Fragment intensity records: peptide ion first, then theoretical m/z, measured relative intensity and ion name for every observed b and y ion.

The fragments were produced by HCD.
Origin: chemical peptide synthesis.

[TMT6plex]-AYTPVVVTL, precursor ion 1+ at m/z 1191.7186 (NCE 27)
233.150; 100 <y2>
301.207; 1100 <b1>
464.271; 2300 <b2>
565.318; 9302 <b3>
627.408; 1700 <y6>
662.371; 100 <b4>
728.455; 300 <y7>
761.440; 5098 <b5>
860.508; 9902 <b6>
891.519; 200 <y8>
959.576; 10000 <b7>
1060.624; 4099 <b8>

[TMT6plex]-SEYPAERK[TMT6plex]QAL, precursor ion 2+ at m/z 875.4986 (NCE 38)
132.102; 100 <y1>
317.202; 3301 <b1>
422.782; 1500 <y5++>
446.245; 10000 <b2>
531.775; 500 <b7++>
571.348; 2200 <y8++>
609.308; 5698 <b3>
652.880; 5601 <y9++>
688.456; 2300 <y4>
706.361; 400 <b4>
710.403; 900 <b8++>
717.401; 600 <y10++>
774.433; 3101 <b9++>
777.398; 900 <b5>
809.951; 2800 <b10++>
844.557; 2900 <y5>
906.441; 1700 <b6>
973.599; 500 <y6>
1044.636; 500 <y7>
1062.542; 700 <b7>
1141.689; 4800 <y8>
1304.752; 2700 <y9>
1433.795; 900 <y10>

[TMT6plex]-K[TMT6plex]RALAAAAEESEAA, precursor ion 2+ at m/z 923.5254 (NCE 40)
161.092; 2100 <y2>
570.885; 3401 <b7++>
606.403; 2800 <b8++>
670.924; 10000 <b9++>
735.446; 8398 <b10++>
778.962; 4900 <b11++>
843.483; 5698 <b12++>
879.002; 1300 <b13++>
1340.841; 1000 <b9>
1469.884; 900 <b10>

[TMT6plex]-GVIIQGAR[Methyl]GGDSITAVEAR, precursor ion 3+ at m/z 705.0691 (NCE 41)
175.119; 5601 <y1>
246.156; 10000 <y2>
287.192; 1801 <b1>
375.199; 700 <y3>
386.260; 3799 <b2>
474.267; 600 <y4>
499.344; 7100 <b3>
519.835; 400 <b8++>
545.304; 1100 <y5>
612.428; 3401 <b4>
634.370; 6099 <b11++>
646.352; 1700 <y6>
658.849; 300 <y13++>
677.886; 3501 <b12++>
687.360; 500 <y14++>
734.428; 2000 <b13++>
740.487; 1300 <b5>
751.390; 500 <y15++>
759.436; 500 <y7>
784.952; 3799 <b14++>
797.508; 1600 <b6>
807.932; 400 <y16++>
820.470; 2800 <b15++>
846.468; 4500 <y8>
864.474; 700 <y17++>
868.545; 1000 <b7>
870.004; 900 <b16++>
914.008; 200 <y18++>
934.526; 1700 <b17++>
961.495; 500 <y9>
970.044; 800 <b18++>
1018.516; 600 <y10>
1075.538; 3201 <y11>

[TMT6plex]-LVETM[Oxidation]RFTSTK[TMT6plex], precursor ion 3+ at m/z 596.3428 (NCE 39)
333.205; 200 <y4++>
343.254; 10000 <b1>
376.276; 7002 <y1>
442.323; 7002 <b2>
477.323; 5400 <y2>
484.790; 2400 <y6++>
488.278; 1000 <b6++>
564.355; 10000 <y3>
571.365; 7798 <b3>
608.831; 800 <y8++>
665.403; 5400 <y4>
672.413; 3401 <b4>
722.887; 400 <y10++>
812.472; 4199 <y5>
819.448; 200 <b5>
1223.666; 200 <b8>

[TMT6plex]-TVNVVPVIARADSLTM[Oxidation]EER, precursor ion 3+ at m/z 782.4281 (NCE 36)
175.119; 8999 <y1>
304.162; 10000 <y2>
331.218; 3999 <b1>
430.286; 2000 <b2>
544.329; 6001 <b3>
639.908; 2000 <b10++>
643.398; 10000 <b4>
675.427; 1000 <b11++>
732.940; 10000 <b12++>
742.466; 10000 <b5>
776.456; 3999 <b13++>
802.409; 1000 <y14++>
832.998; 1000 <b14++>
881.403; 2000 <y7>
883.522; 2000 <b15++>
938.587; 2000 <b7>
958.499; 1000 <y17++>
1008.033; 1000 <y18++>
1021.561; 2000 <b17++>
1086.083; 1000 <b18++>

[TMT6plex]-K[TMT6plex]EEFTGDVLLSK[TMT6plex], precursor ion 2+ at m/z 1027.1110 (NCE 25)
376.276; 3899 <y1>
463.308; 5698 <y2>
576.392; 3101 <y3>
587.428; 2800 <b1>
633.343; 800 <b7++>
682.877; 700 <b8++>
689.476; 1600 <y4>
716.471; 2300 <b2>
739.419; 1100 <b9++>
788.544; 10000 <y5>
795.961; 2000 <b10++>
839.477; 1200 <b11++>
845.513; 3000 <b3>
903.571; 300 <y6>
960.593; 1400 <y7>
992.582; 1500 <b4>
1061.640; 1500 <y8>
1093.629; 1200 <b5>
1208.709; 2800 <y9>
1265.678; 10000 <b7>
1337.751; 2500 <y10>
1364.746; 1400 <b8>
1466.794; 1700 <y11>
1477.830; 1700 <b9>
1590.914; 3101 <b10>
1677.946; 1300 <b11>

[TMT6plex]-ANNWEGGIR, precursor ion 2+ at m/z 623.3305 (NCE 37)
175.119; 8701 <y1>
288.203; 400 <y2>
301.207; 3000 <b1>
345.224; 500 <y3>
402.246; 10000 <y4>
415.250; 2300 <b2>
529.293; 6099 <b3>
531.289; 1300 <y5>
715.372; 4500 <b4>
717.368; 1700 <y6>
831.411; 1400 <y7>
844.415; 5298 <b5>
901.437; 1899 <b6>
945.454; 3201 <y8>
958.458; 6899 <b7>

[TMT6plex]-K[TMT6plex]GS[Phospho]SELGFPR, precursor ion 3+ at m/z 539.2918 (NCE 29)
175.119; 7202 <y1>
272.172; 4299 <y2>
294.218; 2500 <b1++>
322.728; 2700 <b2++>
406.228; 6299 <b3++>
419.240; 900 <y3>
449.744; 800 <b4++>
476.262; 6099 <y4>
514.265; 10000 <b5++>
570.807; 6001 <b6++>
589.346; 7700 <y5>
599.318; 5698 <b7++>
672.852; 8301 <b8++>
718.388; 1899 <y6>
721.378; 1899 <b9++>
805.420; 6899 <y7>